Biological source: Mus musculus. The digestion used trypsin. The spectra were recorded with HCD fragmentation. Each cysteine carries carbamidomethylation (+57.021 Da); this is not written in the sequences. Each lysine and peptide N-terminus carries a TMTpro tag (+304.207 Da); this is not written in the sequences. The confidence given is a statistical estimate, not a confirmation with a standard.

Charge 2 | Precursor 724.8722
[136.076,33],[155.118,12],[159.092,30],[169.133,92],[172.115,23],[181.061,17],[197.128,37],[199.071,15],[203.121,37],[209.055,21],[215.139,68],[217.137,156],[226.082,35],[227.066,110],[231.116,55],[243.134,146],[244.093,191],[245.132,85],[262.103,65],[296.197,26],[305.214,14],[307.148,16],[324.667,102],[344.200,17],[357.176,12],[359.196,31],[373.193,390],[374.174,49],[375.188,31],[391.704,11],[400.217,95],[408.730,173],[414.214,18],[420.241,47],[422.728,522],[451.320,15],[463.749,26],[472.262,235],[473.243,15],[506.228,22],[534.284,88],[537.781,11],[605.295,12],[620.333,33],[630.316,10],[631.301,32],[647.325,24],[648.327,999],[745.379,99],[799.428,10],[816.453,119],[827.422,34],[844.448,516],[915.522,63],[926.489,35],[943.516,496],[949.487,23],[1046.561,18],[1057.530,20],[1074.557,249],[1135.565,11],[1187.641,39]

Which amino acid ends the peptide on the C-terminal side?
Asparagine (N).

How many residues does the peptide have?
Residue count: 10.

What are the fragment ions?
y_2 (262.10) | y_3 (375.19) | y_4 (506.23) | y_5 (605.30) | b_1 (420.24) | b_2 (534.28) | b_3 (648.33) | b_4 (745.38) | b_5 (844.45) | b_6 (943.52) | b_7 (1074.56) | b_8 (1187.64) | y_2-18 (244.09) | y_3-18 (357.18) | b_3-18 (630.32) | b_3-17 (631.30) | b_5-17 (827.42) | b_6-17 (926.49) | b_7-17 (1057.53) | a_3 (620.33) | a_5 (816.45) | a_6 (915.52) | a_7 (1046.56) | int PV-28 (169.13) | int PV (197.13) | int VM-28 (203.12) | int LE-28 (215.14) | int ML-28 (217.14) | int VM (231.12) | int LE (243.13) | int ML (245.13) | int PVV (296.20) | int VML (344.20) | int MLE (374.17) | int VMLE (473.24) | intact tag (305.21)

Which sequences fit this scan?
DNNPVVMLEN (confidence 99%)

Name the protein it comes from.
Pyruvate dehydrogenase E1 component subunit beta, mitochondrial (Pdhb, Q9D051), residues 193 to 202.

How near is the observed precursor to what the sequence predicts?
The m/z calculates to 724.8724, so the error is -0.2 ppm.

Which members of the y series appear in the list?
y2, y3, y4 and y5.